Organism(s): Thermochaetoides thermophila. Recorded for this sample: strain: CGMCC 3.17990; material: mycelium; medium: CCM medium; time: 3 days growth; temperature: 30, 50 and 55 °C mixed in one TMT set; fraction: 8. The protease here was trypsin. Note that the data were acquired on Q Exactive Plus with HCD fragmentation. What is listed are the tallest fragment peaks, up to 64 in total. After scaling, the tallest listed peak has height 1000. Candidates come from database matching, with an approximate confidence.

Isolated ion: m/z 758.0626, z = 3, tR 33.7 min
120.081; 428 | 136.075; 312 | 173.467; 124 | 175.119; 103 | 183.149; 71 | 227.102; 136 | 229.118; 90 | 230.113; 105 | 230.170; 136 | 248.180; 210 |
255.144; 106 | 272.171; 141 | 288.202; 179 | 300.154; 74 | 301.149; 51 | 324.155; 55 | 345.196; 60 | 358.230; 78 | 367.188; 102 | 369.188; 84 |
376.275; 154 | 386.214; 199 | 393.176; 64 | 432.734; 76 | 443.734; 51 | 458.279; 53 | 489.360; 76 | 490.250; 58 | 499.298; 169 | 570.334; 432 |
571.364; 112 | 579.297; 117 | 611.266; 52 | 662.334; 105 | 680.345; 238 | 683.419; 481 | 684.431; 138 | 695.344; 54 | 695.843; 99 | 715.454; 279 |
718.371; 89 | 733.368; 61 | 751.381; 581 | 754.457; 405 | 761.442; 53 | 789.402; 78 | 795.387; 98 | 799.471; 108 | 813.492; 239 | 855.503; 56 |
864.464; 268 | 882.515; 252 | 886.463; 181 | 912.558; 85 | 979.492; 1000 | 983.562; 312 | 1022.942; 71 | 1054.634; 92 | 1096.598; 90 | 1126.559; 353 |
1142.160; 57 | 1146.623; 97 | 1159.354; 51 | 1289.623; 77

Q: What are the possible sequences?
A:
  [TMT6plex]-DYATAIDFYTQAIAINPR [99%]

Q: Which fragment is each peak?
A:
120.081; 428 imm. F | 136.075; 312 imm. Y | 173.467; 124 ? | 175.119; 103 y1 | 183.149; 71 ? | 227.102; 136 ? | 229.118; 90 int. ID | 230.113; 105 int. TQ | 230.170; 136 tag ion | 248.180; 210 ? |
255.144; 106 y2-NH3 | 272.171; 141 y2 | 288.202; 179 ? | 300.154; 74 int. AID | 301.149; 51 int. TQA | 324.155; 55 ? | 345.196; 60 b1 | 358.230; 78 ? | 367.188; 102 ? | 369.188; 84 y3-NH3 |
376.275; 154 ? | 386.214; 199 y3 | 393.176; 64 int. YTQ | 432.734; 76 ? | 443.734; 51 ? | 458.279; 53 ? | 489.360; 76 ? | 490.250; 58 b2-H2O | 499.298; 169 y4 | 570.334; 432 y5 |
571.364; 112 ? | 579.297; 117 b3 | 611.266; 52 ? | 662.334; 105 b4-H2O | 680.345; 238 b4 | 683.419; 481 y6 | 684.431; 138 ? | 695.344; 54 ? | 695.843; 99 ? | 715.454; 279 ? |
718.371; 89 ? | 733.368; 61 b5-H2O | 751.381; 581 b5 | 754.457; 405 y7 | 761.442; 53 ? | 789.402; 78 ? | 795.387; 98 ? | 799.471; 108 ? | 813.492; 239 ? | 855.503; 56 ? |
864.464; 268 b6 | 882.515; 252 y8 | 886.463; 181 ? | 912.558; 85 ? | 979.492; 1000 b7 | 983.562; 312 y9 | 1022.942; 71 ? | 1054.634; 92 ? | 1096.598; 90 ? | 1126.559; 353 b8 |
1142.160; 57 ? | 1146.623; 97 y10 | 1159.354; 51 ? | 1289.623; 77 b9

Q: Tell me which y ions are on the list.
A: y1, y2, y3, y4, y5, y6, y7, y8, y9 and y10.

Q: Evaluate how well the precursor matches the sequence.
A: A theoretical m/z of 758.0652 puts the error at -3.5 ppm.

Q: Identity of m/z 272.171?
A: m/z 272.171 is labelled y2, which refers to the last 2 residues (PR), charge 1+.